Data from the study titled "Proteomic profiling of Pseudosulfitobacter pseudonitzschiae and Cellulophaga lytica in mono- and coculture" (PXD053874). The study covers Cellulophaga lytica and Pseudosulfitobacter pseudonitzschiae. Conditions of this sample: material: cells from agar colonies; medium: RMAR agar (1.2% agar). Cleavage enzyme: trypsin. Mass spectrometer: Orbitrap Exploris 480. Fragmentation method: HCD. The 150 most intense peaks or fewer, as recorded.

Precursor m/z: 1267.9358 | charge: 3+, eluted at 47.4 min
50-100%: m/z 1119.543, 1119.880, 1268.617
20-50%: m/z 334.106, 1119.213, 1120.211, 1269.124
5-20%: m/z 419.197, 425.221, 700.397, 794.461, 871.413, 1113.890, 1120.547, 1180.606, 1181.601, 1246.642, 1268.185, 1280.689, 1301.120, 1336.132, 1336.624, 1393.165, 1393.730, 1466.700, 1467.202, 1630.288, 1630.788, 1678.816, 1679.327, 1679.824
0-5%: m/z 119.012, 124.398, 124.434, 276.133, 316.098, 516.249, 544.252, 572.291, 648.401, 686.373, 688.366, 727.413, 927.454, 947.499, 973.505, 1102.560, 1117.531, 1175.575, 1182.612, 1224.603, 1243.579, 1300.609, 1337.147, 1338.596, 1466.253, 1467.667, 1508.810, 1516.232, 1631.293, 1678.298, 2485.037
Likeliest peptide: MSDLPPMVFLADMDSEDFDASLKGKNPSDVSTTLK
Conf.: 0.90
Mods: none
Elemental formula: C164H261N39O58S3
Calculated monoisotopic mass: 3800.7835 Da
Backbone bonds with an ion: 9 of 34
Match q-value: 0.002
Protein: Putative aminopeptidase (Celly_0601, F0RAP3)
Organism: Cellulophaga lytica
Precursor neutral mass: 3800.786 Da
Assigned peaks:
* 334.11 = b3
* 1246.64 = y12
* 871.41 = b8
* 1336.62 = y25^2+ 13C
* 1301.12 = y24^2+ 13C
* 1336.13 = y25^2+
* 947.50 = y9
* 316.10 = b3-18
* 1467.67 = b27-18^2+
* 1678.30 = y31^2+
* 516.25 = a5
* 1300.61 = y24^2+
* 544.25 = b5
* 648.40 = y6